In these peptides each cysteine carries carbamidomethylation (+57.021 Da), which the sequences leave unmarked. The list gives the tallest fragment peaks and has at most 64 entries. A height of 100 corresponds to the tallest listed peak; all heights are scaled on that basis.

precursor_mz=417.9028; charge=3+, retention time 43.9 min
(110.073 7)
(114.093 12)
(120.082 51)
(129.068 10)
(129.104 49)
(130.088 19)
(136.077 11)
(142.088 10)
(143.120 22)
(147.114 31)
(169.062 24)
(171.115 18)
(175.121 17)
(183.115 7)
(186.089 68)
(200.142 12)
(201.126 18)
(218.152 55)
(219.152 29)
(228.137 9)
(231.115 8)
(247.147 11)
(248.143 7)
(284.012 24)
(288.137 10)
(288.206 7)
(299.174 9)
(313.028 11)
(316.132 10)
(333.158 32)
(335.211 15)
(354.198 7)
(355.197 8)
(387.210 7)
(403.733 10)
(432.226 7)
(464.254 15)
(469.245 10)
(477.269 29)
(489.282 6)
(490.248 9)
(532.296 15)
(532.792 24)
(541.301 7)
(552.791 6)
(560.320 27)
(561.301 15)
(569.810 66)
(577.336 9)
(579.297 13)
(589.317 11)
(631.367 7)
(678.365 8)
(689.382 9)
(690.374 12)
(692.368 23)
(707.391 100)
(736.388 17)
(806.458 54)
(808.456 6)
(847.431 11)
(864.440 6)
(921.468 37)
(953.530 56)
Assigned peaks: 147.114 -> y1; 218.152 -> y2; 489.282 -> y4; 560.320 -> y5; 707.391 -> y6; 354.198 -> y6^2+; 806.458 -> y7; 403.733 -> y7^2+; 953.530 -> y8; 477.269 -> y8^2+; 541.301 -> y9^2+; 569.810 -> y10^2+; 171.115 -> b2; 299.174 -> b3; 129.104 -> y1-18; 130.088 -> y1-17; 200.142 -> y2-18; 201.126 -> y2-17; 689.382 -> y6-18; 532.296 -> y9-18^2+; 561.301 -> y10-17^2+; 143.120 -> a2; 186.089 -> int(GQ); 219.152 -> int(FV-28); 247.147 -> int(FV); 333.158 -> int(GQF); 432.226 -> int(GQFV); 490.248 -> int(FARD); 120.082 -> immonium F
Sequence: IGQFVFARDAK
Probability: 0.99
Next best: none found
Monoisotopic mass: 1250.6772 Da
Precursor mass error: +7.5 ppm
Share of listed intensity explained: 66%
Bond coverage: 9 of 10
Protein's organism: Homo sapiens
Measured neutral mass: 1250.687 Da

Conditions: The sample analysed here came from Homo sapiens. Protein digestion was performed with trypsin. Dissociation method: HCD.